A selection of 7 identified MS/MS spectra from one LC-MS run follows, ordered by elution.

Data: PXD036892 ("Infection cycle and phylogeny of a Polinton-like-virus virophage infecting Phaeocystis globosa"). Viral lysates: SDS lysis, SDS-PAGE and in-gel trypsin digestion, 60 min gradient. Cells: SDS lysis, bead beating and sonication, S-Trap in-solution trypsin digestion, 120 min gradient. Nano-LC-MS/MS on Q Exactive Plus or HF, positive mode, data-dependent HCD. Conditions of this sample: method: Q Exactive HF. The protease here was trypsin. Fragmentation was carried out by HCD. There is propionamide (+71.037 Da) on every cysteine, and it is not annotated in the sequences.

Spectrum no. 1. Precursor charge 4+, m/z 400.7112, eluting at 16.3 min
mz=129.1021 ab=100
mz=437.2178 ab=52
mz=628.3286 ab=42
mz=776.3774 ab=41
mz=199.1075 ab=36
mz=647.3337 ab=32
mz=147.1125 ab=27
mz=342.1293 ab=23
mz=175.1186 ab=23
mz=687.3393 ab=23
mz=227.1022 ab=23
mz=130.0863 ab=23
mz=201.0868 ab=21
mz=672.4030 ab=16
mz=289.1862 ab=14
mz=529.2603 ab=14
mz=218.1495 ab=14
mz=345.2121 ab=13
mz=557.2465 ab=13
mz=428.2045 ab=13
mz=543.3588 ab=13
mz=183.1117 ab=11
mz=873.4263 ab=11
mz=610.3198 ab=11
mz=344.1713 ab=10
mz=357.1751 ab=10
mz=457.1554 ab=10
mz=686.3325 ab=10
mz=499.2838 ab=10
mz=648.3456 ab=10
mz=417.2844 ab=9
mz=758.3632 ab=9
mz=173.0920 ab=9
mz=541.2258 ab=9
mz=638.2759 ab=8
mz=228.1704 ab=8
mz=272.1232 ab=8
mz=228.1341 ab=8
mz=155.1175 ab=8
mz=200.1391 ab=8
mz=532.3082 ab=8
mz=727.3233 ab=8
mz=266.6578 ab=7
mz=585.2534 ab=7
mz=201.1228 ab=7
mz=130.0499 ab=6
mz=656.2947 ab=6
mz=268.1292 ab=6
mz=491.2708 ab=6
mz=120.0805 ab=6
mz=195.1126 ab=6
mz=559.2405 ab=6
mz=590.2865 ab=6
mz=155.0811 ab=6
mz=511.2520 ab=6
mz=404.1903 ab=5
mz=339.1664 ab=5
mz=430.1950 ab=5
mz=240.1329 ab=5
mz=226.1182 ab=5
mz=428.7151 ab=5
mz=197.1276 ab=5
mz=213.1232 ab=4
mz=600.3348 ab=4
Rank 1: VKAEAEVPEDDKAAK - 99%
Mass error: +0.3 ppm
Fragment ions: 129.1021 -> y1-H2O, 437.2178 -> y8²⁺, 628.3286 -> b6, 776.3774 -> y7, 647.3337 -> y6, 147.1125 -> y1, 342.1293 -> PED internal, 130.0863 -> y1-NH3, 289.1862 -> y3, 218.1495 -> y2, 873.4263 -> y8, 610.3198 -> b6-H2O, 457.1554 -> PEDD internal, 499.2838 -> b5, 417.2844 -> y4, 758.3632 -> y7-H2O, 228.1704 -> b2, 272.1232 -> AEA internal, 200.1391 -> y2-H2O, 532.3082 -> y5, 266.6578 -> y5²⁺, 585.2534 -> PEDDK internal, 201.1228 -> y2-NH3, 430.1950 -> DDKA internal, 600.3348 -> a6

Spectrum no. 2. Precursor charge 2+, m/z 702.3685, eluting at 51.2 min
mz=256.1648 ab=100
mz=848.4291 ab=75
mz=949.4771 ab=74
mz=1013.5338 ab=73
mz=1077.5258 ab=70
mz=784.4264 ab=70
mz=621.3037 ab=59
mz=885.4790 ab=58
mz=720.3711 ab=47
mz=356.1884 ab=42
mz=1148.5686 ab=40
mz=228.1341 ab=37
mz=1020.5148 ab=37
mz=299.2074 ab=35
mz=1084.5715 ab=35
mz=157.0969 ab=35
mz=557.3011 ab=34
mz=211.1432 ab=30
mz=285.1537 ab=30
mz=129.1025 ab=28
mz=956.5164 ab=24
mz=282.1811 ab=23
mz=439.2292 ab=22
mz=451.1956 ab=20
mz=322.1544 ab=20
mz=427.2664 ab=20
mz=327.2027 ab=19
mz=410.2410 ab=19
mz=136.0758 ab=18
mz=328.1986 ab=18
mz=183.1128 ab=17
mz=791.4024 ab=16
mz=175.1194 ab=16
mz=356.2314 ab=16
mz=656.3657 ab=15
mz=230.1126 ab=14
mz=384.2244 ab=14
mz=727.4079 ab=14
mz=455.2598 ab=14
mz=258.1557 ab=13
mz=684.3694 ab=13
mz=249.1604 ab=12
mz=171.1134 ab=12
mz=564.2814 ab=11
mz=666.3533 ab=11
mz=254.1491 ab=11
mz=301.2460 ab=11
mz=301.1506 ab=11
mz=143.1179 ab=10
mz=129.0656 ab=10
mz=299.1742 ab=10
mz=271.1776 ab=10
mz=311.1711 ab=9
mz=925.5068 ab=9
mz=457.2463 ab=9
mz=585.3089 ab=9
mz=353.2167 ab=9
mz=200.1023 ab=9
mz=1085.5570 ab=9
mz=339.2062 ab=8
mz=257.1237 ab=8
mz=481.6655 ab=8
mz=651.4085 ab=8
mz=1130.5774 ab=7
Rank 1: VGVAGATGAVGIEM(ox)R - 99%
Mass error: -1.0 ppm
Fragment ions: 256.1648 -> b3, 848.4291 -> y8, 949.4771 -> y9, 1013.5338 -> y11-CH4SO, 1077.5258 -> y11, 784.4264 -> y8-CH4SO, 621.3037 -> y5, 885.4790 -> y9-CH4SO, 720.3711 -> y6, 1148.5686 -> y12, 228.1341 -> GVA internal, 1020.5148 -> y10, 299.2074 -> a4, 1084.5715 -> y12-CH4SO, 157.0969 -> b2, 557.3011 -> y5-CH4SO, 285.1537 -> GVAG internal, 129.1025 -> a2, 956.5164 -> y10-CH4SO, 451.1956 -> y3, 322.1544 -> y2, 427.2664 -> a6, 327.2027 -> b4, 791.4024 -> y7, 175.1194 -> y1, 356.2314 -> a5, 230.1126 -> GAT internal, 384.2244 -> b5, 727.4079 -> y7-CH4SO, 455.2598 -> b6, 258.1557 -> y2-CH4SO, 684.3694 -> b9, 171.1134 -> VA internal, 564.2814 -> y4, 666.3533 -> b9-H2O, 301.1506 -> AGAT internal, 143.1179 -> VA-CO internal, 129.0656 -> AG internal, 200.1023 -> AGA internal

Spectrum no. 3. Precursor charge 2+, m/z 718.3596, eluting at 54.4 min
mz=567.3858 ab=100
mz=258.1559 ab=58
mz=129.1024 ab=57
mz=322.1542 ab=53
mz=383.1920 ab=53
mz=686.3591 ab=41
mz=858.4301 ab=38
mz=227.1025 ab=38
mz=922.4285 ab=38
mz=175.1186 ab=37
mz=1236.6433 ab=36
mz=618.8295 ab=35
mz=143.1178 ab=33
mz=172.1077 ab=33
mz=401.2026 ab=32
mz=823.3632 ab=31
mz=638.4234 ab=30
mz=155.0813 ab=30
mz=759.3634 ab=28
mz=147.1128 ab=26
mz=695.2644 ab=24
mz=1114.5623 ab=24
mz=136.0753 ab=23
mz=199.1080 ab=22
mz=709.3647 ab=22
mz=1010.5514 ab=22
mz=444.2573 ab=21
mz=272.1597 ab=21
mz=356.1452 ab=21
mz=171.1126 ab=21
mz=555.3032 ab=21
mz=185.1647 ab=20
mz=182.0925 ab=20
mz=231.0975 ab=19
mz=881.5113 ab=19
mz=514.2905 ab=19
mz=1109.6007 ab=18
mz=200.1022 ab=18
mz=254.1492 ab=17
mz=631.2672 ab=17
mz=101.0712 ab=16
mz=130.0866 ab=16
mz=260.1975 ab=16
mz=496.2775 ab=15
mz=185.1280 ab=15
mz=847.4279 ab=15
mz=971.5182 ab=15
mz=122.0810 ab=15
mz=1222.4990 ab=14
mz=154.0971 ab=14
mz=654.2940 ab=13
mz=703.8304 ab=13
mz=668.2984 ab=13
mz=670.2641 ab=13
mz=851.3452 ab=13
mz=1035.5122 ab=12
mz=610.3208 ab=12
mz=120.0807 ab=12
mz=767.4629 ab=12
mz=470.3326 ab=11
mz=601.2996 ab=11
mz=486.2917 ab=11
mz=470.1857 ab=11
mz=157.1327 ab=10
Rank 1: GLTEIVKEEDM(ox)R - 99%
Mass error: +1.5 ppm
Fragment ions: 258.1559 -> y2-CH4SO, 322.1542 -> y2, 383.1920 -> b4-H2O, 686.3591 -> prec-CH4SO²⁺, 858.4301 -> y7-CH4SO, 922.4285 -> y7, 175.1186 -> y1, 143.1178 -> a2, 401.2026 -> b4, 823.3632 -> y6, 759.3634 -> y6-CH4SO, 695.2644 -> y5, 1114.5623 -> b10, 272.1597 -> b3, 171.1126 -> b2, 514.2905 -> b5, 254.1492 -> b3-H2O, 631.2672 -> y5-CH4SO, 496.2775 -> b5-H2O, 971.5182 -> y8-CH4SO, 1035.5122 -> y8, 486.2917 -> a5

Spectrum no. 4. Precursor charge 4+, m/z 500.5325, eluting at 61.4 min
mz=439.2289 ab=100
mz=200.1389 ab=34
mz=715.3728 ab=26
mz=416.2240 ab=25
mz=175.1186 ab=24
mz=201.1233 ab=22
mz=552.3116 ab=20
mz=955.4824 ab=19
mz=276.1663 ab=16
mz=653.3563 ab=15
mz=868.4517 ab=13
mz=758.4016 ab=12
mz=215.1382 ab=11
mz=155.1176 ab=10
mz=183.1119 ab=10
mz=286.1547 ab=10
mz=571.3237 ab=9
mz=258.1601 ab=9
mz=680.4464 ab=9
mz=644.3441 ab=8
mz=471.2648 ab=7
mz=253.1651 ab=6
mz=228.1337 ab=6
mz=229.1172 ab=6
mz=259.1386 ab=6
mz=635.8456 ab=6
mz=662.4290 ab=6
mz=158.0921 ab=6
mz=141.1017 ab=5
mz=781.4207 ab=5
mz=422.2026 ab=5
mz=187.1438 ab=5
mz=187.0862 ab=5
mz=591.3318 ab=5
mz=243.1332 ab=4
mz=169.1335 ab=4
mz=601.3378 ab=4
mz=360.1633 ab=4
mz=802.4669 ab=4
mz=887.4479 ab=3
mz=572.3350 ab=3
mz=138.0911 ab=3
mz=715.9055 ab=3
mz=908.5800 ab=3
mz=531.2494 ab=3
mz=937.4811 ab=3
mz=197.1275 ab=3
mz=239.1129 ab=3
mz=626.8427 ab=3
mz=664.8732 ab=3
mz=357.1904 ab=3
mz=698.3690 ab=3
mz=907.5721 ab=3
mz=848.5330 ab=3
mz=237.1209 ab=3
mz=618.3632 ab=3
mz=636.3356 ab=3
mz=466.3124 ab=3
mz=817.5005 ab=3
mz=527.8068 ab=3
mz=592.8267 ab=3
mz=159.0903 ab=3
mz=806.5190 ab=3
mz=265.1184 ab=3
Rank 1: NLIRPVLTHSSQTIYTR - 99%
Mass error: -0.1 ppm
Fragment ions: 439.2289 -> y3, 200.1389 -> a2, 175.1186 -> y1, 552.3116 -> y4, 955.4824 -> y8, 276.1663 -> y2, 653.3563 -> y5, 868.4517 -> y7, 215.1382 -> LT internal, 228.1337 -> b2, 259.1386 -> y2-NH3, 158.0921 -> y1-NH3, 781.4207 -> y6, 422.2026 -> y3-NH3, 187.1438 -> LT-CO internal, 591.3318 -> y15³⁺, 169.1335 -> PV-CO internal, 601.3378 -> b11-NH3²⁺, 908.5800 -> b8 13C, 937.4811 -> y8-H2O, 197.1275 -> PV internal, 239.1129 -> TH internal, 664.8732 -> b12-H2O²⁺, 907.5721 -> b8, 237.1209 -> YT-CO internal, 636.3356 -> y5-NH3, 466.3124 -> IRPV internal, 806.5190 -> b7, 265.1184 -> YT internal

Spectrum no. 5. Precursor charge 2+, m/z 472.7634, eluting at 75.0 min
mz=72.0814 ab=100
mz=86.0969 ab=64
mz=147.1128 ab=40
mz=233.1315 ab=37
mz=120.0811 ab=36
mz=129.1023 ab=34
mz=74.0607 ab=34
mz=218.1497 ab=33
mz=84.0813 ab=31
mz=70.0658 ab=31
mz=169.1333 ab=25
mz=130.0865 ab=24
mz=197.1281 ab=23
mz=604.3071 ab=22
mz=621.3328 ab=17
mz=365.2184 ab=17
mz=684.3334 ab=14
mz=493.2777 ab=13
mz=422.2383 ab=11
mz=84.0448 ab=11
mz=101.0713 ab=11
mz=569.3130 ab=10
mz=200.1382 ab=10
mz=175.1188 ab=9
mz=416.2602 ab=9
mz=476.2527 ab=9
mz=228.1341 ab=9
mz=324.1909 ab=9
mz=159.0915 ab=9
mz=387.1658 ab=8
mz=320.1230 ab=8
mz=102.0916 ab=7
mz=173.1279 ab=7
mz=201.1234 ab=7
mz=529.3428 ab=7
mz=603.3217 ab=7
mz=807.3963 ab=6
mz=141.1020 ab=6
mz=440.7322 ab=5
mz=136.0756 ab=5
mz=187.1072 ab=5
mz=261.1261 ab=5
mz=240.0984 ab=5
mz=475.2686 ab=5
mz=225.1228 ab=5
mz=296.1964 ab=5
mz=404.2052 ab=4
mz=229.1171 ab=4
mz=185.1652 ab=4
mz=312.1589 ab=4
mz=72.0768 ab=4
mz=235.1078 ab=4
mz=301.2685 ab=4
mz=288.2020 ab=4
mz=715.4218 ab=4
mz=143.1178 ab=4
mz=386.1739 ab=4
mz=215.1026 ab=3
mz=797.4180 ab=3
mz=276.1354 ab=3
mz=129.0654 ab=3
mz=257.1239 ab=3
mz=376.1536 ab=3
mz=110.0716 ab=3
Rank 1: (pyro)-QLVQQFAK - 99%
Mass error: -0.5 ppm
Fragment ions: 72.0814 -> imm. V, 86.0969 -> imm. L/I, 147.1128 -> y1, 120.0811 -> imm. F, 129.1023 -> y1-H2O, 218.1497 -> y2, 84.0813 -> imm. K-NH3, 130.0865 -> y1-NH3, 197.1281 -> a2, 604.3071 -> y5-NH3, 621.3328 -> y5, 365.2184 -> y3, 493.2777 -> y4, 84.0448 -> a1, 101.0713 -> imm. Q, 200.1382 -> y2-H2O, 476.2527 -> y4-NH3, 228.1341 -> VQ internal, 324.1909 -> b3, 201.1234 -> y2-NH3, 475.2686 -> y4-H2O, 225.1228 -> b2, 296.1964 -> a3, 276.1354 -> QF internal, 257.1239 -> QQ internal
Likely co-fragmented peptide: M(ox)IDFGFAK, charge 2, m/z 472.73; its peaks: 261.1261 -> b2, 376.1536 -> b3, 422.2383 -> y4, 684.3334 -> y6, 797.4180 -> y7

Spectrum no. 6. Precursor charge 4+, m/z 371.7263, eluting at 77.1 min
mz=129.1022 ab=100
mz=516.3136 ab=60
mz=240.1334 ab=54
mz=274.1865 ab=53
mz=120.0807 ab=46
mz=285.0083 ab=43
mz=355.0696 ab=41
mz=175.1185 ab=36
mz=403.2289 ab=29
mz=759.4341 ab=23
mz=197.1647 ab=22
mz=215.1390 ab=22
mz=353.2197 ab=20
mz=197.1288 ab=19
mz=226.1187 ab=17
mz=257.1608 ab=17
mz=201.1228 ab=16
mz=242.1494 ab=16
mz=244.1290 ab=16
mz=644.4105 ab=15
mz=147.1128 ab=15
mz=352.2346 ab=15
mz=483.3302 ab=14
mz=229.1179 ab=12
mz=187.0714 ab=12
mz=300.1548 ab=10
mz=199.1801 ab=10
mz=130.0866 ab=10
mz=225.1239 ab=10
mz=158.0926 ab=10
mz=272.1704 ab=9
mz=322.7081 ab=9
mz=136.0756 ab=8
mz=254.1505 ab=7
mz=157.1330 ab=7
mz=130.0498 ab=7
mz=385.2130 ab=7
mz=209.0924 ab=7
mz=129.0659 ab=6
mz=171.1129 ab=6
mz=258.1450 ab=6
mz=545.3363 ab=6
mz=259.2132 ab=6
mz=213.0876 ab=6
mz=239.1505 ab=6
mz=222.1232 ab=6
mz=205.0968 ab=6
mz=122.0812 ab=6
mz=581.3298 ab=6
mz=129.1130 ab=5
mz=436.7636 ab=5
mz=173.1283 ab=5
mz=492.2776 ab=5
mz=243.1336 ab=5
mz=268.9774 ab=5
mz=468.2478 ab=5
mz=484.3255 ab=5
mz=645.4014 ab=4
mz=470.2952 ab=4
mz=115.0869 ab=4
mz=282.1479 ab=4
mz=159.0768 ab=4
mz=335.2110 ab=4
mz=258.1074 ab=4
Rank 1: KQLLELDKLEVR - 99%
Mass error: -0.6 ppm
Fragment ions: 516.3136 -> y4, 240.1334 -> b2-NH3, 274.1865 -> y2, 120.0807 -> b2-H2O²⁺, 175.1185 -> y1, 403.2289 -> y3, 759.4341 -> y6, 215.1390 -> LE-CO internal, 353.2197 -> b3-NH3, 257.1608 -> b2, 201.1228 -> LD-CO internal, 242.1494 -> QL internal, 244.1290 -> DK internal, 644.4105 -> y5, 352.2346 -> b3-H2O, 483.3302 -> b4, 229.1179 -> LD internal, 225.1239 -> LE-H2O internal, 158.0926 -> y1-NH3, 322.7081 -> y5²⁺, 239.1505 -> b2-H2O, 129.1130 -> imm. R, 436.7636 -> y7²⁺, 492.2776 -> y8-H2O²⁺, 243.1336 -> LE internal, 470.2952 -> LDKL internal

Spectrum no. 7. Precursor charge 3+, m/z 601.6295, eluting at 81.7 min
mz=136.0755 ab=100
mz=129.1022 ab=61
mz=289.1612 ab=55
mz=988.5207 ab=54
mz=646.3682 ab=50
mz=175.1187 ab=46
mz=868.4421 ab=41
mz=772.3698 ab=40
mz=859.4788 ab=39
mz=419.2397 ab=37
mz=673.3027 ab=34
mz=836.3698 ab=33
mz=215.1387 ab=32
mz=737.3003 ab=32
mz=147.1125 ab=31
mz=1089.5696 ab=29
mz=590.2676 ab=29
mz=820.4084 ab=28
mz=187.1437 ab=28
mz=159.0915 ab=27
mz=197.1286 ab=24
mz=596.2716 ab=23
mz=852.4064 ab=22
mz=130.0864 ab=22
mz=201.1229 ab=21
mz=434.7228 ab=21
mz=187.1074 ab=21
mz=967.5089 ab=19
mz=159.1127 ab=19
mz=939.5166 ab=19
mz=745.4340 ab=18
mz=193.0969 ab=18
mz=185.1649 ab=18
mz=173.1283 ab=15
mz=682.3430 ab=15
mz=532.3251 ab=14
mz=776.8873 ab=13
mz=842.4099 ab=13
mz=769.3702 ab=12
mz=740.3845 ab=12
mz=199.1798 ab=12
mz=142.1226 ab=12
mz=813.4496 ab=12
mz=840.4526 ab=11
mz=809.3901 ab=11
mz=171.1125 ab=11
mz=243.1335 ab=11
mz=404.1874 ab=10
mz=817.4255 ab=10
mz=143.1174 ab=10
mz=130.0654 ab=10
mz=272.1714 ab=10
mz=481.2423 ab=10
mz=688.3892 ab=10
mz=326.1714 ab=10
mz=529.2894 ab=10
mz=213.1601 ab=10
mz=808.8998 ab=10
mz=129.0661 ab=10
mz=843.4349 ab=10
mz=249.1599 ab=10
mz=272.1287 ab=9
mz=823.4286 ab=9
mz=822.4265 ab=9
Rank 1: VSWRPNQVVM(ox)WDNR - 99%
Mass error: -0.9 ppm
Fragment ions: 289.1612 -> y2, 175.1187 -> y1, 868.4421 -> b7, 772.3698 -> y6-CH4SO, 673.3027 -> y5-CH4SO, 836.3698 -> y6, 737.3003 -> y5, 590.2676 -> y4, 820.4084 -> y13-CH4SO²⁺, 159.0915 -> imm. W, 852.4064 -> y13²⁺, 434.7228 -> b7²⁺, 187.1074 -> b2, 967.5089 -> b8, 159.1127 -> a2, 939.5166 -> a8, 740.3845 -> b6, 404.1874 -> y3, 529.2894 -> b4